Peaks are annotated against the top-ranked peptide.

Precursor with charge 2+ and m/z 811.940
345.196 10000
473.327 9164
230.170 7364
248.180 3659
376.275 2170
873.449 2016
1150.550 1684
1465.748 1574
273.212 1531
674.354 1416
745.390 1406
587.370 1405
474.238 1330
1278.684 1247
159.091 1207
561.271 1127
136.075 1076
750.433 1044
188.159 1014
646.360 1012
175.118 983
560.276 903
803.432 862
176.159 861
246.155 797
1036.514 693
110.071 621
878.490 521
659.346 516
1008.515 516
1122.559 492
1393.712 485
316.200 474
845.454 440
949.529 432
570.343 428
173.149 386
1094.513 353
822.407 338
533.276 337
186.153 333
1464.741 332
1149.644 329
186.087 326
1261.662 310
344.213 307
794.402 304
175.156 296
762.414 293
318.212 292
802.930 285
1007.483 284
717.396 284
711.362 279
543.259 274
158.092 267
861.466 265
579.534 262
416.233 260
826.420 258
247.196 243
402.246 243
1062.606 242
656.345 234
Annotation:
m/z 136.075: imm. Y
m/z 230.170: tag ion
m/z 345.196: b1
m/z 376.275: y1
m/z 473.327: y2
m/z 474.238: b2
m/z 533.276: a3
m/z 543.259: b3-H2O
m/z 561.271: b3
m/z 570.343: y3-NH3
m/z 587.370: y3
m/z 646.360: a4
m/z 656.345: b4-H2O
m/z 674.354: b4
m/z 717.396: a5
m/z 745.390: b5
m/z 750.433: y4
m/z 802.930: parent-H2O++
m/z 803.432: parent-NH3++
m/z 845.454: a6
m/z 861.466: y5-NH3
m/z 873.449: b6
m/z 878.490: y5
m/z 949.529: y6
m/z 1008.515: a7
m/z 1036.514: b7
m/z 1062.606: y7
m/z 1122.559: a8
m/z 1149.644: y8
m/z 1150.550: b8
m/z 1261.662: y9-NH3
m/z 1278.684: y9
ID: (+229.16)-N(+0.98)ESLAQYNPK(+229.16) (confidence 99%)
Elemental formula: C66[13C]8H117N15[15N]2O23 | Theoretical neutral mass: 1621.8717 Da | Matched intensity: 71% | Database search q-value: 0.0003 | Organism: Mus musculus | Measured neutral mass: 1621.865 Da | Residues the ladder does not order: none

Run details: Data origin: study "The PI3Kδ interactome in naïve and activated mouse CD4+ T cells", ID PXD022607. The origin of the sample is Mus musculus. Sample details: material: CD4+ T cell blasts; extract: streptavidin affinity purification; mixed: p110δ-AviTag vs control pull-down, unstimulated vs TCR-stimulated. The digest was prepared with trypsin. Tandem mass spectra were obtained on Q Exactive Plus by means of HCD fragmentation.